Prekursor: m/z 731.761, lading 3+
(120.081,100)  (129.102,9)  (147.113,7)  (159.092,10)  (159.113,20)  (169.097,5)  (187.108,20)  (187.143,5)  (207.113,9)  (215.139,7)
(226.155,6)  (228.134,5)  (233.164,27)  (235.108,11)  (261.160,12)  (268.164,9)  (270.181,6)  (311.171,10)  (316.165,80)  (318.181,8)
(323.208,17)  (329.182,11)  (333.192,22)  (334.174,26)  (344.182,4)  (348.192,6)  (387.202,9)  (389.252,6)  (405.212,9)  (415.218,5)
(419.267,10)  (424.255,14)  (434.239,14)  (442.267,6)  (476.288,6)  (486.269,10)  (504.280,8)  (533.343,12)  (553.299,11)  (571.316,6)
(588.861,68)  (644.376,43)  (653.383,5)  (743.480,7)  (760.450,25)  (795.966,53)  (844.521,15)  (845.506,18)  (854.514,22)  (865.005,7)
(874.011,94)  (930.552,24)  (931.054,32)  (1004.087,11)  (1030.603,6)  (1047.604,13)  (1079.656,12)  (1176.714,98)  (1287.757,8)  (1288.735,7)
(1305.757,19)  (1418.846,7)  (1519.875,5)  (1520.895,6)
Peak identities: 147.113 is y1 +K | 333.192 is y2 +W | 434.239 is y3 +T | 644.376 is y5 +PL | 854.514 is y7 +PI | 1079.656 is y9 +PK | 1176.714 is y10 +P | 588.861 is y10(2+) | 1305.757 is y11 +E | 653.383 is y11(2+) | 1418.846 is y12 +I | 1519.875 is y13 +T | 760.450 is y13(2+) | 795.966 is y14(2+) +A | 845.506 is y15(2+) +V | 874.011 is y16(2+) +G | 930.552 is y17(2+) +L | 1004.087 is y18(2+) +F | 1047.604 is y19(2+) +S | 187.108 is b2 +VS | 334.174 is b3 +F | 504.280 is b5 +LG | 931.054 is b18(2+) | 129.102 is y1-H2O | 1287.757 is y11-H2O | 1288.735 is y11-NH3 | 865.005 is y16-H2O(2+) | 169.097 is b2-H2O | 316.165 is b3-H2O | 486.269 is b5-H2O | 159.113 is a2 | 476.288 is a5 | 187.143 is int(TI-CO) | 207.113 is int(SF-CO) | 215.139 is int(TI) | 226.155 is int(PK) | 228.134 is int(GVA) | 233.164 is int(FL-CO) | 235.108 is int(SF) | 261.160 is int(FL) | 270.181 is int(LGV) | 318.181 is int(FLG) | 323.208 is int(PPK) | 329.182 is int(GVAT) | 344.182 is int(TIE) | 348.192 is int(SFL) | 405.212 is int(SFLG) | 415.218 is int(ATIE) | 533.343 is int(PPKPI) | 120.081 is Imm-F | 159.092 is Imm-W
What it could be:
1. VSFLGVATIEPPKPIPLTWK (99%)
Mods: none
Chemical formula: C107H169N23O26
Explained intensity: 90%

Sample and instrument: Recorded for this sample: run type: standard. Which fragmentation method? HCD. No biological sample was used; the peptides were synthesised.